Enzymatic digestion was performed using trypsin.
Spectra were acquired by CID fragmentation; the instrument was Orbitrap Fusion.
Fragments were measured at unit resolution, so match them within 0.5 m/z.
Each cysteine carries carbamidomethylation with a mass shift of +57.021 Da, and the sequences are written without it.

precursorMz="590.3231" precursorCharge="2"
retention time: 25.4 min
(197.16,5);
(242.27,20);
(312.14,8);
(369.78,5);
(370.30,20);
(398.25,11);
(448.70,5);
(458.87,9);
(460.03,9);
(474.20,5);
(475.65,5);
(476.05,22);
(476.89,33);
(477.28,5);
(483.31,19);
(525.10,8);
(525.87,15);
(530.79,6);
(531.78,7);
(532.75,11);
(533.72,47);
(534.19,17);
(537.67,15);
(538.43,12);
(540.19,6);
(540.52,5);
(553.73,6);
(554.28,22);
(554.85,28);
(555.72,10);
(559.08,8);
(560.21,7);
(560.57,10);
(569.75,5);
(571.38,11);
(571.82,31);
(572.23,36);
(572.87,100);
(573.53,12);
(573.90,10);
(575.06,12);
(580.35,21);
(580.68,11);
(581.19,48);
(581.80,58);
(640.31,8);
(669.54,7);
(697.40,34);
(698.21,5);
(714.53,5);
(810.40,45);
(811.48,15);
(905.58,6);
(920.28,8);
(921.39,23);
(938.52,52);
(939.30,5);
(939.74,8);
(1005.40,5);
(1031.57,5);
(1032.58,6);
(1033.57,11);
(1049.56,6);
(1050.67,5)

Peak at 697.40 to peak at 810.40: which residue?
The spacing comes out at 113.00. That corresponds to leucine or isoleucine (L/I), residue mass 113.08.

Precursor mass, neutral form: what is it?
Evaluating 2 × (m/z − 1.00728) gives 1178.632 Da.

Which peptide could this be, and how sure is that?
1. IKQIGENYSK | 0.99

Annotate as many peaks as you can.
242.27 = b2, 370.30 = b3, 483.31 = b4, 533.72 = y9++, 540.52 = b5, 581.80 = precursor-H2O++, 640.31 = y5, 669.54 = b6, 697.40 = y6, 698.21 = y6 13C, 810.40 = y7, 811.48 = y7 13C, 938.52 = y8, 1033.57 = b9, 1049.56 = y9-NH3